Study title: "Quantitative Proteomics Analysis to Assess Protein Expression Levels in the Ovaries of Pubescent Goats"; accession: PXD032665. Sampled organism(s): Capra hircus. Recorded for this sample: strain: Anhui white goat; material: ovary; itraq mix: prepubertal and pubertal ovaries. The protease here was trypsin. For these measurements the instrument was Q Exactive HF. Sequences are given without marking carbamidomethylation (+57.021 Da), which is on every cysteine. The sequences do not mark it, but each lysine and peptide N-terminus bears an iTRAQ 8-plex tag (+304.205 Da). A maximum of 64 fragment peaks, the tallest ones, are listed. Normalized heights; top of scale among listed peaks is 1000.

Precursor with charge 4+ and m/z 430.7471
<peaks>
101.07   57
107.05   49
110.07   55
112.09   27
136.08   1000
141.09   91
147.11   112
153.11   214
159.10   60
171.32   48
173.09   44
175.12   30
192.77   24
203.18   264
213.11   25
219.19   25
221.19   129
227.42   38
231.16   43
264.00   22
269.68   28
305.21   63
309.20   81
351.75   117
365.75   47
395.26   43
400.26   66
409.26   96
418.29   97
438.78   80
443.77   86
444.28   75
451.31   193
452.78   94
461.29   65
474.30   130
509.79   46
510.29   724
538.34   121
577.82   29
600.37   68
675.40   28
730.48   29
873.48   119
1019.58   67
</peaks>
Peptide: RVGISSDYSK (90%)
Formula: C61[13C]14H126N20[15N]2O23
Precursor mass error: -10.7 ppm
Matched intensity: 56%
Cleavages seen: 8 of 9
Protein: Immunoglobulin C1-set domain-containing protein (A0A8C2P6J0)
Organism: Capra hircus
Order taken from the database: V2-G3
Explained peaks: 112.09 [immonium R-NH3] | 136.08 [immonium Y] | 231.16 [b1^2] | 269.68 [y2^2] | 309.20 [b3^2] | 365.75 [b4^2] | 400.26 [b5-H2O^2] | 409.26 [b5^2] | 443.77 [b6-H2O^2] | 451.31 [y1] | 452.78 [b6^2] | 510.29 [b7^2] | 538.34 [y2] | 600.37 [b3-NH3] | 730.48 [b4] | 1019.58 [b7]